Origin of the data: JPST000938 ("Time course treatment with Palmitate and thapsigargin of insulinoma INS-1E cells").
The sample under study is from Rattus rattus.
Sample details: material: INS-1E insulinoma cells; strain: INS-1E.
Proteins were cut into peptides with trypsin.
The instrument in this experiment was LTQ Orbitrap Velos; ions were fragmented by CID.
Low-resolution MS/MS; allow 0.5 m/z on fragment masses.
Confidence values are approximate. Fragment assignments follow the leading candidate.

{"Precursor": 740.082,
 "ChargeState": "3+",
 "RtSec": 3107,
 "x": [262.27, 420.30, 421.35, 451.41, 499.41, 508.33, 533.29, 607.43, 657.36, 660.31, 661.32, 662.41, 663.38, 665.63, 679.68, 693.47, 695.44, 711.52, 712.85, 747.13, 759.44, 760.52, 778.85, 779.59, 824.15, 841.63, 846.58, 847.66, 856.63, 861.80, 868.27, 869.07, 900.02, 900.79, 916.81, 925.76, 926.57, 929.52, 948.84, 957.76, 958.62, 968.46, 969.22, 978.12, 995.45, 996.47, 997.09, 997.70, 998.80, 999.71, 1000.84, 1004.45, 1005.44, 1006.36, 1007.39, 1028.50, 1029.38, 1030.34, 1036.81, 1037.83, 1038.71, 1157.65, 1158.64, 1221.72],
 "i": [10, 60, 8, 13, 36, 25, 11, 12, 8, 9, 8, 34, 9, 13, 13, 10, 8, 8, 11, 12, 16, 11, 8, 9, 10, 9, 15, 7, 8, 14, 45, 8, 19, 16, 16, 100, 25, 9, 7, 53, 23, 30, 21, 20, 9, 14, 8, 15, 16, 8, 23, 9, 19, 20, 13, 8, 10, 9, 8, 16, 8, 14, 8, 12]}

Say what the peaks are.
{"y(1) +K[+304.2054]": 451.41, "y(2) +G": 508.33, "y(3) +V": 607.43, "y(5) +SF": 841.63, "y(6) +R": 997.70, "y(6)++": 499.41, "y(11)++": 778.85, "y(13)++ +LE": 900.02, "b(1) +[+304.2054]-D": 420.30, "b(2) +L": 533.29, "b(3) +E": 662.41, "b(5) +AL": 846.58, "b(8) +M[+15.9949]LD": 1221.72, "b(3) isotope": 663.38, "b(5) isotope": 847.66}

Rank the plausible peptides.
[+304.2054]-DLEALM[+15.9949]LDRSFVGK[+304.2054]
Confidence in the match: high, 99%

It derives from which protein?
Phosphoglucomutase-1 (Pgm1, P38652, Rattus norvegicus), residues 444 to 457.

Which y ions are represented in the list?
y1, y2, y3, y5, y6, y11 and y13.

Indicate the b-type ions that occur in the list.
b1, b2, b3, b5 and b8.

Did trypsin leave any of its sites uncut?
Total missed: 1 (after R9).